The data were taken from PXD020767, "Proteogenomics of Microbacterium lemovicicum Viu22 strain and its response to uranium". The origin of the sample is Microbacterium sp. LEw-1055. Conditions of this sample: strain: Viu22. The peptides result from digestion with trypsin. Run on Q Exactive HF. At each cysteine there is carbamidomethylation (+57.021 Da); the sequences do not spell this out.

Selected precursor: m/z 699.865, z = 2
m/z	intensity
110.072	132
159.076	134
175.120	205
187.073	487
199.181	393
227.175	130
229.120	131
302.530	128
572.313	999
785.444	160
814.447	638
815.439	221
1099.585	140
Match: GELDGIIEPAQTR (prob. 90%)
Modified residues: none
Chemical formula: C59H99N17O22
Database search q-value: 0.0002
Precursor neutral mass: 1397.715 Da
Stretches of unproven order: G1-E2, D4-I6, I7-E8, P9-T12
Ion assignments: 159.076: a2; 175.120: y1; 187.073: b2; 199.181: internal II-CO; 227.175: internal II; 229.120: internal LD; 572.313: y5; 814.447: y7; 1099.585: y10